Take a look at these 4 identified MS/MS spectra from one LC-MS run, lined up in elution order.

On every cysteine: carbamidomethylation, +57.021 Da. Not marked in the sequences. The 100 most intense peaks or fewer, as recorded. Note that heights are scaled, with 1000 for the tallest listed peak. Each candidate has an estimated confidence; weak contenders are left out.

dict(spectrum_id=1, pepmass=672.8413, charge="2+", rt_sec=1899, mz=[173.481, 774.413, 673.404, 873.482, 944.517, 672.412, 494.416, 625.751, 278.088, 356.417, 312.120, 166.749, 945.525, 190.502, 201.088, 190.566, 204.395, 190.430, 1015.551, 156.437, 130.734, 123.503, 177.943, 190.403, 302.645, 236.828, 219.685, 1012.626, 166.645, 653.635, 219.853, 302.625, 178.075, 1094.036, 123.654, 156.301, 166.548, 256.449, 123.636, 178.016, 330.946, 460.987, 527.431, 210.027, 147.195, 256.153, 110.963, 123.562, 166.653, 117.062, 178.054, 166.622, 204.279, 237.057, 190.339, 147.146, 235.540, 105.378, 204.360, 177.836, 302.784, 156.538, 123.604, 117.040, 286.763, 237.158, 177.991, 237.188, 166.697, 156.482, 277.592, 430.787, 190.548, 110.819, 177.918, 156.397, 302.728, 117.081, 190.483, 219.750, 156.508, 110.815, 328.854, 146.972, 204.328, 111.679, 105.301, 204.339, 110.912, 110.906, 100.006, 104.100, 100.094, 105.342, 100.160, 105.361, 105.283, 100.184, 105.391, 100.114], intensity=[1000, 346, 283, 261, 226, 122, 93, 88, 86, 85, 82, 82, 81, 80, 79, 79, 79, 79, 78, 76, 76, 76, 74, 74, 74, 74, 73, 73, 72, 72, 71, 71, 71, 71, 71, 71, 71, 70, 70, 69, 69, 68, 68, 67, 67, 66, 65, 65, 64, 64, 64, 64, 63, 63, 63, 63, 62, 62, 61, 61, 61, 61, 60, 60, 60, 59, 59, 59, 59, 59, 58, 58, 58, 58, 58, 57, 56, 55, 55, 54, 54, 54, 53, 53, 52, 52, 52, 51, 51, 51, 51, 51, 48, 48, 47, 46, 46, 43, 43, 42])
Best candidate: EAEAAVESAALQR
Match confidence: good
Calculated monoisotopic mass: 1343.6681 Da | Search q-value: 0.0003 | Protein: Efflux transporter, RND family, MFP subunit (DVU_0437, Q72EY1)
Peak assignments:
  774.413 y7
  873.482 y8
  944.517 y9
  1015.551 y10
  201.088 b2
  312.120 b3-H2O
  945.525 y9 iso1

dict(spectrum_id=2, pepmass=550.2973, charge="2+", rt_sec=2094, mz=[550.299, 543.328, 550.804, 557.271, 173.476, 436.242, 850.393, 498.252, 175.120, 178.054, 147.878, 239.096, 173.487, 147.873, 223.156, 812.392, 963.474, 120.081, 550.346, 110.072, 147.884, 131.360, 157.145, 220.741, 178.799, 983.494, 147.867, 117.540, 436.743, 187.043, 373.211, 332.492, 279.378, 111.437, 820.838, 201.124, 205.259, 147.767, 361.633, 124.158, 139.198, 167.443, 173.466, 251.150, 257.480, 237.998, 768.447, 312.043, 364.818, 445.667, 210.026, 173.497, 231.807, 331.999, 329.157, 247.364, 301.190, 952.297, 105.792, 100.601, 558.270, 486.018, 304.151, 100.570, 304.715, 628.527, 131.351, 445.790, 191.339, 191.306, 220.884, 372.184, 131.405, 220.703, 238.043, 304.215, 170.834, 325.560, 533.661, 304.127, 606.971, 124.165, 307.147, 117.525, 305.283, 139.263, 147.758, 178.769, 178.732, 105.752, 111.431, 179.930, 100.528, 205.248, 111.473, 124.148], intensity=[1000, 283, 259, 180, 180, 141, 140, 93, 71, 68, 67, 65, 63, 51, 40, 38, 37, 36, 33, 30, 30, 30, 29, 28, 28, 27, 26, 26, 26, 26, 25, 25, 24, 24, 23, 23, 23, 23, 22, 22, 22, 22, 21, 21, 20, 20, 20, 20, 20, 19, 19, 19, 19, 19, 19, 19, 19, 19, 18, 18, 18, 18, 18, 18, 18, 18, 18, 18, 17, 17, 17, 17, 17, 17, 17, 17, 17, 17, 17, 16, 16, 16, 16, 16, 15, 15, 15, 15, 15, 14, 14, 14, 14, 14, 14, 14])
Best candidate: VEGRDPSALR
Match confidence: good
Calculated monoisotopic mass: 1098.5782 Da | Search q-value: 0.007 | Protein: Menaquinone reductase, iron-sulfur cluster-binding subunit (qrcC, Q72E85)
Peak assignments:
  175.120 y1
  543.328 y5
  436.242 y8++
  557.271 b5
  812.392 b8
  983.494 y9-NH3
  201.124 a2
  550.299 prec++
  329.157 GRD internal
  436.743 y8++ iso1
  550.804 prec++ iso1
  558.270 b5 iso1

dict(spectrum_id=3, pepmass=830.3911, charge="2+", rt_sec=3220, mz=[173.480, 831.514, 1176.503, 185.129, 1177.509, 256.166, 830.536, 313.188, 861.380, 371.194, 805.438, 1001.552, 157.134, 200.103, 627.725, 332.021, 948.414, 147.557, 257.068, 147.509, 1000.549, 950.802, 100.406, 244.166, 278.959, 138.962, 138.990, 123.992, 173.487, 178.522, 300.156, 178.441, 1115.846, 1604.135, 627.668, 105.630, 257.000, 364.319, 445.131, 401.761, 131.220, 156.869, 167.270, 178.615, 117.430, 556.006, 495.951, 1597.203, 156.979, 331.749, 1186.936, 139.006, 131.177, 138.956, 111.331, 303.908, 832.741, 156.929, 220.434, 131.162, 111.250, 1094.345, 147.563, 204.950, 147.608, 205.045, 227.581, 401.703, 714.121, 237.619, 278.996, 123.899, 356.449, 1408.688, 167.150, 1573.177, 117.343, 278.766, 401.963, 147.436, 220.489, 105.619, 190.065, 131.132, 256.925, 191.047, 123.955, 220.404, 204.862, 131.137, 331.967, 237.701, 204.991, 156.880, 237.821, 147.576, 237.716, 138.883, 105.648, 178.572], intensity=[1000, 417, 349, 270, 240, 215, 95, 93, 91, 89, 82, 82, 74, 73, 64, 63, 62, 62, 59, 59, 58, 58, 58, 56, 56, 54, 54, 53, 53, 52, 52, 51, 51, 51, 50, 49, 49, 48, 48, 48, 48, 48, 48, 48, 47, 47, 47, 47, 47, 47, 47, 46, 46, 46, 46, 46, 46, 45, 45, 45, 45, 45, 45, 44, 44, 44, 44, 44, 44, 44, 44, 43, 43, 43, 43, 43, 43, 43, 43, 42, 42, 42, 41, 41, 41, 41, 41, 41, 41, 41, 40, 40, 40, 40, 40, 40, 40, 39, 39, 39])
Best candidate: IAALDPMSPCDNVEK
Match confidence: good
Calculated monoisotopic mass: 1658.7644 Da | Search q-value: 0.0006 | Protein: Isethionate sulfite-lyase (iseG, Q727N1)
Peak assignments:
  861.380 y7
  948.414 y8
  1176.503 y10
  185.129 b2
  256.166 b3
  157.134 a2
  1177.509 y10 iso1

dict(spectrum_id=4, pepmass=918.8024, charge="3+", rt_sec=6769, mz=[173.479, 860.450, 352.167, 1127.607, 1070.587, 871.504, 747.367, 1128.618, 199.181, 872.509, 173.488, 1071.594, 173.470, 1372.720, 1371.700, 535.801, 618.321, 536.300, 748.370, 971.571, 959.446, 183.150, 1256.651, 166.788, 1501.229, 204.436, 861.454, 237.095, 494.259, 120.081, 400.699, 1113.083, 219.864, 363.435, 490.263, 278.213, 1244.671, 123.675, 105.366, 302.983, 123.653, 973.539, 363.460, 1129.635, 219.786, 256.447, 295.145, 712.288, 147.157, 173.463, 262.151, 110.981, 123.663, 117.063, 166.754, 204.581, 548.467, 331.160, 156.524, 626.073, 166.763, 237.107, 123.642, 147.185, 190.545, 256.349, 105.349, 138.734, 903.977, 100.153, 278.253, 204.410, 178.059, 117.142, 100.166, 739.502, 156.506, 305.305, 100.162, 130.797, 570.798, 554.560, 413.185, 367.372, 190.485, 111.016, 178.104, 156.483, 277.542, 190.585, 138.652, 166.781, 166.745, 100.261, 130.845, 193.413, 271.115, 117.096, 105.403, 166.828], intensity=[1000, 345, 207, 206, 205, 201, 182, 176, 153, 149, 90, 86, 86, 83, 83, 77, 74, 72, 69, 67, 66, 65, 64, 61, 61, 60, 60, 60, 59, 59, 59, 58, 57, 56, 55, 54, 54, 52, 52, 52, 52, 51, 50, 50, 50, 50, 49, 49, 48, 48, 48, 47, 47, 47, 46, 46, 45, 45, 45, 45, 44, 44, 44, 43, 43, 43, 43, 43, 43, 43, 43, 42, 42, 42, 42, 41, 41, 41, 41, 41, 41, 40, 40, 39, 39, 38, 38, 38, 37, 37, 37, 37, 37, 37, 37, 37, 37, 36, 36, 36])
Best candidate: LIGATAHYVTENLDEGPIIEQEVSR
Match confidence: good
Calculated monoisotopic mass: 2753.3872 Da | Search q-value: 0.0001 | Protein: Formyltetrahydrofolate deformylase (purU, Q72BU4)
Peak assignments:
  262.151 y2
  490.263 y4
  618.321 y5
  747.367 y6
  860.450 y7
  973.539 y8
  1070.587 y9
  535.801 y9++
  1127.607 y10
  1256.651 y11
  199.181 a2
  536.300 y9++ iso1
  748.370 y6 iso1
  861.454 y7 iso1
  1071.594 y9 iso1
  1128.618 y10 iso1

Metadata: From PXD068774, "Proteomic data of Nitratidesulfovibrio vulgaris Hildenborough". The sample analysed here came from Nitratidesulfovibrio vulgaris str. Hildenborough. Digestion: trypsin. Mass spectrometer Orbitrap Fusion, fragmentation HCD.